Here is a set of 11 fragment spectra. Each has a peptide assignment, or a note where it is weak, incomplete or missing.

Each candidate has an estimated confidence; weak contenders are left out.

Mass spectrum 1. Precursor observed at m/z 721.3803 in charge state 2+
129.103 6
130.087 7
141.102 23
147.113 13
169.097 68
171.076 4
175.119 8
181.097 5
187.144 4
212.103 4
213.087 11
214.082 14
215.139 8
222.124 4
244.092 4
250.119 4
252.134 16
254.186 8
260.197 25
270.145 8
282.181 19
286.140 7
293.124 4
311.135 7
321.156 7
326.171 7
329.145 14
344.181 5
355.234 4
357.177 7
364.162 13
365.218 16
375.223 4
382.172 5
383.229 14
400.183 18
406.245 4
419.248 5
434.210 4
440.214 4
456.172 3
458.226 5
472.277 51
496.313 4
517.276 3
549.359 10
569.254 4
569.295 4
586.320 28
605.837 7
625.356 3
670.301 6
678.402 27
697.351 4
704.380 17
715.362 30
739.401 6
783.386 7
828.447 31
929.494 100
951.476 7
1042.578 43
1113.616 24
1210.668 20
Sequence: (carb)-STPAITLENPDIK (0.85)
Modified residues: carbamylation on the N-terminus
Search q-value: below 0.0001
Species: Mus musculus
Marked peaks: y1 +K at 147.11, y2 +I at 260.20, y3 +D at 375.22, y4 +P at 472.28, y5 +N at 586.32, y6 +E at 715.36, y7 +L at 828.45, y8 +T at 929.49, y9 +I at 1042.58, y10 +A at 1113.62, y11 +P at 1210.67, y11²⁺ at 605.84, b3 +(carb)-STP at 329.15, b4 +A at 400.18, y1-H2O at 129.10, y1-NH3 at 130.09, y5-NH3 at 569.30, y6-H2O at 697.35, b2-H2O at 214.08, b3-H2O at 311.14, b4-H2O at 382.17, internal-PA-CO at 141.10, internal-PA at 169.10, internal-IT-CO at 187.14, internal-NP at 212.10, internal-PD at 213.09, internal-IT at 215.14, internal-EN at 244.09, internal-TPA-H2O at 252.13, internal-TPA at 270.15, internal-PAI at 282.18, internal-PDI at 326.17, internal-TLE at 344.18, internal-LEN at 357.18, internal-TPAI at 383.23, internal-NPDI at 440.21, internal-ENPD at 456.17, internal-TLEN at 458.23, internal-PAITL at 496.31, internal-PAITLE at 625.36

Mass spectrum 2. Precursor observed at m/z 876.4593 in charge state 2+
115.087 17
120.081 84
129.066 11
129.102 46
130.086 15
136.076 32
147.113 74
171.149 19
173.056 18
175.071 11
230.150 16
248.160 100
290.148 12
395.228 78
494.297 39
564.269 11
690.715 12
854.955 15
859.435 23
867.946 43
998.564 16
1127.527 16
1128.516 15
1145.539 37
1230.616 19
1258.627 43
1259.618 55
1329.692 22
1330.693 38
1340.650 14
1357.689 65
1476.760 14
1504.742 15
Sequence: (carb)-VFEGNRPTNSIVFTK (0.35)
Marked peaks: y1 +K at 147.11, y2 +T at 248.16, y3 +F at 395.23, y4 +V at 494.30, b2 +(carb)-VF at 290.15, b10 at 1145.54, b11 +I at 1258.63, b12 +V at 1357.69, b13 +F at 1504.74, y1-H2O at 129.10, y1-NH3 at 130.09, y2-H2O at 230.15, b10-H2O at 1127.53, b10-NH3 at 1128.52, b10-H2O²⁺ at 564.27, b12-NH3 at 1340.65, a1 at 115.09, a11 at 1230.62, a12 at 1329.69, a13 at 1476.76, precursor-NH3²⁺ at 867.95, Imm-F at 120.08

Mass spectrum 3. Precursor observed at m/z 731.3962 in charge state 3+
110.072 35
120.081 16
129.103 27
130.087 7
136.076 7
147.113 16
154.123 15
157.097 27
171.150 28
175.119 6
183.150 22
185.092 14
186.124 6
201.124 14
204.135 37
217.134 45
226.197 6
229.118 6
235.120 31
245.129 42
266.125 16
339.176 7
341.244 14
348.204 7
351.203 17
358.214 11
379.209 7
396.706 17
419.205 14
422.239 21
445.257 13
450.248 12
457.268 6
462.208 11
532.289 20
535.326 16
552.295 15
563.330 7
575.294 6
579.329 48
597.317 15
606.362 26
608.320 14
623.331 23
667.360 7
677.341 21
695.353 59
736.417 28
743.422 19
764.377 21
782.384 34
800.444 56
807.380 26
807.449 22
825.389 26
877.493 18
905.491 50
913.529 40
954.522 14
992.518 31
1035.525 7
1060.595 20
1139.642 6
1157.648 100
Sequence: not identified

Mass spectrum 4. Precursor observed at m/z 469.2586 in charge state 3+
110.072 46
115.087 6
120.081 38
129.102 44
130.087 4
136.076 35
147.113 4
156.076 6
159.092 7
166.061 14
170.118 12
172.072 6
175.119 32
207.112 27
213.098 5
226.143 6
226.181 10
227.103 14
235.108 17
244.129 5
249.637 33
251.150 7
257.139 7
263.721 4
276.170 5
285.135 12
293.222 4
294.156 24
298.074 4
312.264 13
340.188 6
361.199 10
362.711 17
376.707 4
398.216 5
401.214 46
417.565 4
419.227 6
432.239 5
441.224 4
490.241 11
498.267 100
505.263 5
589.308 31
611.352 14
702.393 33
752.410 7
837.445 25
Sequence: (carb)-IHFKPELPPER (0.80)
Marked peaks: y1 +R at 175.12, y3 +PE at 401.21, y4 +P at 498.27, y4²⁺ at 249.64, y5 +L at 611.35, y7 +PE at 837.45, y7²⁺ at 419.23, b2 +(carb)-IH at 294.16, b3 +F at 441.22, a1 at 129.10, internal-PE at 227.10, internal-HF-CO at 257.14, internal-FK at 276.17, internal-HF at 285.14, internal-PEL at 340.19, Imm-H at 110.07, Imm-F at 120.08

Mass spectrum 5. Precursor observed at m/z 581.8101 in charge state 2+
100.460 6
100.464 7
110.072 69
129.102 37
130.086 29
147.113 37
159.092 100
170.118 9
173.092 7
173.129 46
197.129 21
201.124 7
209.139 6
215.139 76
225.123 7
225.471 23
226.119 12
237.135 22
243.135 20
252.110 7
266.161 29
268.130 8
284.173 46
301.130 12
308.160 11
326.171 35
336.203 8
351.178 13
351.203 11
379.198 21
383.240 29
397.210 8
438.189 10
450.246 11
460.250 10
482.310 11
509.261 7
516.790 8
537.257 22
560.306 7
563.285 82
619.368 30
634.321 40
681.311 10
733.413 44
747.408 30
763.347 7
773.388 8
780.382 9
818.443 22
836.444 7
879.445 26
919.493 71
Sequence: (carb)-SIWNHVVHK (0.90)
Modified residues: carbamylation on the N-terminus
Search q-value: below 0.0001
Species: Mus musculus
Marked peaks: y1 +K at 147.11, y2 +H at 284.17, y3 +V at 383.24, y4 +V at 482.31, y5 +H at 619.37, y6 +N at 733.41, y7 +W at 919.49, y7²⁺ at 460.25, y8²⁺ +I at 516.79, b5 at 681.31, b6 +V at 780.38, b7 +V at 879.45, y1-H2O at 129.10, y1-NH3 at 130.09, y2-H2O at 266.16, b2-H2O at 226.12, b6-NH3 at 763.35, internal-HV-CO at 209.14, internal-HV at 237.14, internal-NH at 252.11, internal-WN at 301.13, internal-HVV at 336.20, internal-NHV at 351.18, internal-WNH at 438.19, internal-NHVV at 450.25, internal-WNHV at 537.26, Imm-H at 110.07, Imm-W at 159.09

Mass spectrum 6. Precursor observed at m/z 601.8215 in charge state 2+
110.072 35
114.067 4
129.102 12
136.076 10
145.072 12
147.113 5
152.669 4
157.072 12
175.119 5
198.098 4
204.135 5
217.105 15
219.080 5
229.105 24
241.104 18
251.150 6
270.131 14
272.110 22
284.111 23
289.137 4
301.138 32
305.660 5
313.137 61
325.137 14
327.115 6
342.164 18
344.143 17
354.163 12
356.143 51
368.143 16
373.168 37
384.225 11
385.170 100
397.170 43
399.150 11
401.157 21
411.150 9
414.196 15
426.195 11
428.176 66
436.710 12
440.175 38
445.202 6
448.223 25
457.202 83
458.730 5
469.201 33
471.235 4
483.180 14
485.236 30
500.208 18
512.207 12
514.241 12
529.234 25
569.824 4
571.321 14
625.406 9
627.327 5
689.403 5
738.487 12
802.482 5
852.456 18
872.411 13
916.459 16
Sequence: (carb)-GYHLLKPM(ox)GK (0.60)
Marked peaks: y1 +K at 147.11, y2 +G at 204.14, y4 +PM(ox) at 448.22, y6 +LK at 689.40, y7 +L at 802.48, b3 +(carb)-GYH at 401.16, b4 +L at 514.24, b5 +L at 627.33, y1-H2O at 129.10, y4-CH4SO at 384.23, y6-CH4SO at 625.41, y7-CH4SO at 738.49, precursor-CH4SO²⁺ at 569.82, Imm-H at 110.07, Imm-Y at 136.08

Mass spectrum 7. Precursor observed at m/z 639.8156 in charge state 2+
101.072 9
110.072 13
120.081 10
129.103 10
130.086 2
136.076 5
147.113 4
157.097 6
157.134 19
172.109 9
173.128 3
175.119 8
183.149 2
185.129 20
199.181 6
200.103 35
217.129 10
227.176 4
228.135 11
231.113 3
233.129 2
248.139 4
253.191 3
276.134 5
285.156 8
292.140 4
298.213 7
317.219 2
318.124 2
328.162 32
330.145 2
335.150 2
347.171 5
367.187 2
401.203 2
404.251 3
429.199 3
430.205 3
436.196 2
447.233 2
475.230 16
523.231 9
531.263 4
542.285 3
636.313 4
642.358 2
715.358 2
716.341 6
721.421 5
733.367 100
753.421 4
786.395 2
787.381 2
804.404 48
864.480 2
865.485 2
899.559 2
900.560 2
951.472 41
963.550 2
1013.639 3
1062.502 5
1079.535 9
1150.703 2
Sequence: (carb)-GVQFAPLSTC(cam)R (0.90)
Modified residues: carbamylation on the N-terminus and carbamidomethylation on C10
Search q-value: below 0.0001
Species: Mus musculus
Marked peaks: y1 +R at 175.12, y2 +C(cam) at 335.15, y3 +T at 436.20, y4 +S at 523.23, y5 +L at 636.31, y6 +P at 733.37, y6²⁺ at 367.19, y7 +A at 804.40, y8 +F at 951.47, y9 +Q at 1079.54, b2 +(carb)-GV at 200.10, b3 +Q at 328.16, b4 +F at 475.23, y2-NH3 at 318.12, y6-H2O at 715.36, y6-NH3 at 716.34, y7-H2O at 786.40, y7-NH3 at 787.38, y9-NH3 at 1062.50, y9-H2O²⁺ at 531.26, a2 at 172.11, a4 at 447.23, internal-VQ at 228.14, internal-QF-CO at 248.14, internal-QF at 276.13, internal-QFA at 347.17, Imm-Q at 101.07, Imm-F at 120.08

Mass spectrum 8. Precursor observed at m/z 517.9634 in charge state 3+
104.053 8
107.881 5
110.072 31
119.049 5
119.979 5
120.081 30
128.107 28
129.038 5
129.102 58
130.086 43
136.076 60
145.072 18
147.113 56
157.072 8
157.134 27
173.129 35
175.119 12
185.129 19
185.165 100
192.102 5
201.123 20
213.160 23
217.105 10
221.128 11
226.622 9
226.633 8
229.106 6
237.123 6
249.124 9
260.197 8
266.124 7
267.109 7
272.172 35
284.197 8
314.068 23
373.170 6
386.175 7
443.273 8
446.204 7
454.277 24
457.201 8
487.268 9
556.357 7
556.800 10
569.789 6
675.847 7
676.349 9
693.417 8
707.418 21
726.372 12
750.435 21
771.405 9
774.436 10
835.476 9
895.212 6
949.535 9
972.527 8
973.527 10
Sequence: LVALYNQGHIK(carb)PR (0.90)
Modified residues: carbamylation on K11
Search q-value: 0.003
Species: Mus musculus
Marked peaks: y1 +R at 175.12, y2 +P at 272.17, y3 +K(carb) at 443.27, y4 +I at 556.36, y5 +H at 693.42, y6 +G at 750.44, b2 +LV at 213.16, b3 +A at 284.20, y9-NH3²⁺ at 569.79, a2 at 185.17, Imm-H at 110.07, Imm-Y at 136.08

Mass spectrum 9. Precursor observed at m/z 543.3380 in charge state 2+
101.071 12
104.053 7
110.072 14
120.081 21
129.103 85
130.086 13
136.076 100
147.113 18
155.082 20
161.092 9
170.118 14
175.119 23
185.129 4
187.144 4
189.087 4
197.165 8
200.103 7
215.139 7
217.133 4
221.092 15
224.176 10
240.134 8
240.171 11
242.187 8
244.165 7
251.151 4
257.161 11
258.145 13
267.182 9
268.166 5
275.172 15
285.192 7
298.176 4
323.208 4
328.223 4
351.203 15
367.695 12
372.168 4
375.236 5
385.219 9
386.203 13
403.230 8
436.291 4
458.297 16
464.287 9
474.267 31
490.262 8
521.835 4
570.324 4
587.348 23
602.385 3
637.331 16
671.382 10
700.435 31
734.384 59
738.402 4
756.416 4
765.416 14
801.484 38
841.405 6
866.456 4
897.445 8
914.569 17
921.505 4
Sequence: (carb)-KLTLLAQQK (0.90)
Modified residues: carbamylation on the N-terminus
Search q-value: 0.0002
Species: Mus musculus
Marked peaks: y1 +K at 147.11, y2 +Q at 275.17, y3 +Q at 403.23, y4 +A at 474.27, y5 +L at 587.35, y6 +L at 700.44, y7 +T at 801.48, y8 +L at 914.57, b2 +(carb)-KL at 285.19, y1-H2O at 129.10, y1-NH3 at 130.09, y2-H2O at 257.16, y2-NH3 at 258.15, y3-H2O at 385.22, y3-NH3 at 386.20, y5-NH3 at 570.32, b2-H2O at 267.18, b2-NH3 at 268.17, internal-LTL at 328.22, Imm-Q at 101.07

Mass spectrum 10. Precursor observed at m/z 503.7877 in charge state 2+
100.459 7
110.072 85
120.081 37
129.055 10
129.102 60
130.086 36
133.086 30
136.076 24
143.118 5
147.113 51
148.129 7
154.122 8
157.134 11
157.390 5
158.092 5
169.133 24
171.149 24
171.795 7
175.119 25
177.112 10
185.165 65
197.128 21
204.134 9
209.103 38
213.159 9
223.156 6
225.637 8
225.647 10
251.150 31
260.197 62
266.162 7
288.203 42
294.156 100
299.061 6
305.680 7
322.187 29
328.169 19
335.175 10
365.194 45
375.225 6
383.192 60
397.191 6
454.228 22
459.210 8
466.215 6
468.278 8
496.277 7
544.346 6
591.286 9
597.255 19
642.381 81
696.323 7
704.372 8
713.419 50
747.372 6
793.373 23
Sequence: (carb)-LHAPGLDLK (0.85)
Modified residues: carbamylation on the N-terminus
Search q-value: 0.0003
Species: Mus musculus
Marked peaks: y1 +K at 147.11, y2 +L at 260.20, y3 +D at 375.23, y6 +PGL at 642.38, y7 +A at 713.42, b2 +(carb)-LH at 294.16, b3 +A at 365.19, b7 at 747.37, y1-NH3 at 130.09, a1 at 129.10, a2 at 266.16, internal-HA at 209.10, internal-PGLD at 383.19, internal-PGLDL at 496.28, Imm-H at 110.07

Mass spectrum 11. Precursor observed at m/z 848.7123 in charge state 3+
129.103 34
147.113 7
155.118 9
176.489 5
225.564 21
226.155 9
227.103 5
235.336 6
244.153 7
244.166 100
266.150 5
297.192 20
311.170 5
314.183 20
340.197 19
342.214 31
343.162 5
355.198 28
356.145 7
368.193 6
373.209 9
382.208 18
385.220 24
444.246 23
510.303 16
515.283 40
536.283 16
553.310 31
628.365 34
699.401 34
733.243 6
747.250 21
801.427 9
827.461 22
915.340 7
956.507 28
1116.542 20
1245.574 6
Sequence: (carb)-KAAAPAPEEEM(ox)DEC(cam)EQALAAEPK (0.90)
Modified residues: carbamylation on the N-terminus, oxidation on M11 and carbamidomethylation on C14
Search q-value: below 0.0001
Species: Mus musculus
Marked peaks: y1 +K at 147.11, y2 +P at 244.17, y3 +E at 373.21, y4 +A at 444.25, y5 +A at 515.28, y6 +L at 628.37, y7 +A at 699.40, y8 +Q at 827.46, y9 +E at 956.51, y10 +C(cam) at 1116.54, y11 +E at 1245.57, b3 +(carb)-KAA at 314.18, b4 +A at 385.22, b6 +PA at 553.31, y1-H2O at 129.10, y2-H2O at 226.16, y3-H2O at 355.20, b4-NH3 at 368.19, b6-NH3 at 536.28, internal-PE at 227.10, internal-PAP at 266.15, internal-AAAP at 311.17, internal-PEE at 356.15, internal-PEEEM(ox)D at 747.25

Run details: The sample derives from Mus musculus. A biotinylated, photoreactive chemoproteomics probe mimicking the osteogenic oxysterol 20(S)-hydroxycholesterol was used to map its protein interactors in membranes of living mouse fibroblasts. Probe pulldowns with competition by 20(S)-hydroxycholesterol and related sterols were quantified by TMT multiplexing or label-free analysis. Sample conditions: strain: NIH3T3; material: cell lysate; extract: biotinylated 20(S)-hydroxycholesterol probe pulldown. Proteolysis was carried out with trypsin. How were the ions fragmented? By HCD.